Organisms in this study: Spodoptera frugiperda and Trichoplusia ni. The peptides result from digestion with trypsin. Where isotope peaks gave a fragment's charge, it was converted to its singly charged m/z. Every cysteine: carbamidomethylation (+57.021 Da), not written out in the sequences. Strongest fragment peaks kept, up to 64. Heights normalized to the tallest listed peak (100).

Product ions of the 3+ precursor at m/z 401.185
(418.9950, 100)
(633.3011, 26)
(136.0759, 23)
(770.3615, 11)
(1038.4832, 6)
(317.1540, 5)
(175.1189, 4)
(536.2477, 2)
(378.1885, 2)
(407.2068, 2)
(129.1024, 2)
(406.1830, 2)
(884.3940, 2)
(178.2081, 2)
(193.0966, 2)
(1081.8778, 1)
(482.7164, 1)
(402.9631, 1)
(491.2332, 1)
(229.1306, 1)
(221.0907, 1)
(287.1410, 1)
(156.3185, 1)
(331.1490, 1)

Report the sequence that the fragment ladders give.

Precursor at m/z 401.185 and 3+, hence neutral mass 1200.533 Da.

y series, read from the C-terminus, starting from water plus a proton (19.018):
y1 175.1189: +156.1011 = R
y3 407.2068: +232.0879 = a gap that may be M + T (this step gives no order)
y4 536.2477: +129.0409 = E
y5 633.3011: +97.0534 = P
y6 770.3615: +137.0604 = H
y7 884.3940: +114.0325 = N
y9 1038.4832: +154.0892 = a gap that may be G + P (this step gives no order)
Spacing between the final y ion and MH+: 163.06 = Y

That gives Y<gap 154.0892>NHPE<gap 232.0879>R; these steps do not settle the rest.

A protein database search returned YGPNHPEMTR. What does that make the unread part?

The gap of 154.0892 is GP, calculated 154.074.
The gap of 232.0879 is MT, calculated 232.088.
Total: 1200.535 Da calculated, 1200.533 Da from the precursor.

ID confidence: 99%
Peak assignments: {"y1": 175.12, "y3": 407.21, "y4": 536.25, "y5": 633.30, "y5++": 317.15, "y6": 770.36, "y7": 884.39, "y8++": 491.23, "y9": 1038.48, "b2": 221.09, "y8-NH3++": 482.72, "a2": 193.10, "int GPNH": 406.18, "imm. Y": 136.08}